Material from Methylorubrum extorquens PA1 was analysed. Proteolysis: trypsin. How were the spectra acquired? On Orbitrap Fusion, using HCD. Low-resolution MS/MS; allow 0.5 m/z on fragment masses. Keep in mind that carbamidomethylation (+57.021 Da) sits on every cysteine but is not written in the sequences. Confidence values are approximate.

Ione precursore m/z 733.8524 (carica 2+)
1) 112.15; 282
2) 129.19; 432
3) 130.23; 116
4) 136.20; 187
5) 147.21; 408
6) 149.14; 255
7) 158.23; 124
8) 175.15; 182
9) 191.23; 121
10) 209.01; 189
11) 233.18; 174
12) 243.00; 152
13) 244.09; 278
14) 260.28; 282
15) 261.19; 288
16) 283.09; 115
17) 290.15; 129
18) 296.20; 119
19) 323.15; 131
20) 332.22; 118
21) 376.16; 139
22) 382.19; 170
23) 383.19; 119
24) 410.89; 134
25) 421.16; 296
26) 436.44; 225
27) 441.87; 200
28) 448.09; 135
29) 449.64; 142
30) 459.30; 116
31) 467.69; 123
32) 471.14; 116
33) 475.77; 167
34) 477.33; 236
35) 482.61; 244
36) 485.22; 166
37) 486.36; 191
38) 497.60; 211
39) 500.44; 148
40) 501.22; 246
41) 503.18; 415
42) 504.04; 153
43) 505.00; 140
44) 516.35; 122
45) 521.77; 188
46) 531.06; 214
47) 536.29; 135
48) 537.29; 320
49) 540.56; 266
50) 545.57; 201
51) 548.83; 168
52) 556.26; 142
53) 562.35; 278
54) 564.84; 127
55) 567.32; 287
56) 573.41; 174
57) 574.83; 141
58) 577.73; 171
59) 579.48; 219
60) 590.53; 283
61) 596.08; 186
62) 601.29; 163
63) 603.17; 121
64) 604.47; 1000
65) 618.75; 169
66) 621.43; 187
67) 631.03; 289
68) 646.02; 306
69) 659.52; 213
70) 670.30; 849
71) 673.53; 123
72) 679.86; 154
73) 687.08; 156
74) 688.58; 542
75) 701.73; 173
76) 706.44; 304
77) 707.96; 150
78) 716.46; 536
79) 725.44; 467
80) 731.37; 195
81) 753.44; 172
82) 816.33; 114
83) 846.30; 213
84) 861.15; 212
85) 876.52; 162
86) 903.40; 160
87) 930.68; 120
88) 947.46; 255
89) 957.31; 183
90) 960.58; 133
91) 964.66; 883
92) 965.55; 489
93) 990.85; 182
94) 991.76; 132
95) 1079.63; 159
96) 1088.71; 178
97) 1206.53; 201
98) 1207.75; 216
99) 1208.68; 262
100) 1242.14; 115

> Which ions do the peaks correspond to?
147.21  y1 +K
261.19  y2 +N
376.16  y3 +D
477.33  y4 +T
590.53  y5 +L
753.44  y6 +Y
964.66  y8 +PN
1079.63  y9 +D
540.56  y9 2+
1207.75  y10 +K
604.47  y10 2+
260.28  b2 +MQ
503.18  b4 +KD
1206.53  b10
129.19  y1-H2O
459.30  y4-H2O
573.41  y5-NH3
485.22  b4-H2O
486.36  b4-NH3
136.20  Y immonium
504.04  b4 isotope
965.55  y8 isotope

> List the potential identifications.
#1 MQKDPNYLTDNK [0.99]

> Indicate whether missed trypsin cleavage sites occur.
1 found, after K3.

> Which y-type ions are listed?
y1, y2, y3, y4, y5, y6, y8, y9 and y10.

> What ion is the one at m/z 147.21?
The ion y1 gives the peak at m/z 147.21; it corresponds to the last residue (K), charge 1+.

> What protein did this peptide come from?
L,D-transpeptidase family protein (KEC54_08040, A0A1P8QIM4), residues 248 to 259.